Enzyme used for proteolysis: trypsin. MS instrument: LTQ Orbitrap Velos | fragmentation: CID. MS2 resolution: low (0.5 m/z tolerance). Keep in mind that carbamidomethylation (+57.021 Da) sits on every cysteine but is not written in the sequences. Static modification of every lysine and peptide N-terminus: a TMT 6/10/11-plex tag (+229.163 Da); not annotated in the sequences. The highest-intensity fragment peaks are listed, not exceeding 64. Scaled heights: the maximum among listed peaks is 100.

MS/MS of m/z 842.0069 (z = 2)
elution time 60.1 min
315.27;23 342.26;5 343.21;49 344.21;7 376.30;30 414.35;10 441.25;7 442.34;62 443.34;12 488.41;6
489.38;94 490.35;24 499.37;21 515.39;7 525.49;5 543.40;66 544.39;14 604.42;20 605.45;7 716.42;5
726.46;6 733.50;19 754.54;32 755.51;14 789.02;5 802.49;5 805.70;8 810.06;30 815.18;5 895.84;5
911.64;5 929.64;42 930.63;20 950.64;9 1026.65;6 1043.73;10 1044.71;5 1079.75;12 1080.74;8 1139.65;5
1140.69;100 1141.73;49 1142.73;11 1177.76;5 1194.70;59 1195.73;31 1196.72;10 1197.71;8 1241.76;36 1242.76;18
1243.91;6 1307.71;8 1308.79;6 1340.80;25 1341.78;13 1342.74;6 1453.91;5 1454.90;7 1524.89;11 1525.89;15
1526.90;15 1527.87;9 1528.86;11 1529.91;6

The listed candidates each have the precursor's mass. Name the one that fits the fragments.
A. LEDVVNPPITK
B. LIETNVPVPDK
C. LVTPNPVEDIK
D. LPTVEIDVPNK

LVTPNPVEDIK, choice C. b and y ions matched to peaks: 5 for A, 6 for B, 17 for C and 8 for D.

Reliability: secure, 99%
Peak identities:
mz,ion
315.27,a1
343.21,b1
376.30,y1
414.35,a2
442.34,b2
443.34,b2 M+1
489.38,y2
490.35,y2 M+1
515.39,a3
525.49,b3-H2O
543.40,b3
544.39,b3 M+1
604.42,y3
605.45,y3 M+1
716.42,y4-NH3
726.46,a5
733.50,y4
754.54,b5
755.51,b5 M+1
911.64,y6-H2O
929.64,y6
930.63,y6 M+1
950.64,b7
1026.65,y7-NH3
1043.73,y7
1044.71,y7 M+1
1079.75,b8
1080.74,b8 M+1
1140.69,y8
1141.73,y8 M+1
1177.76,b9-NH3
1194.70,b9
1195.73,b9 M+1
1241.76,y9
1242.76,y9 M+1
1307.71,b10
1308.79,b10 M+1
1340.80,y10
1341.78,y10 M+1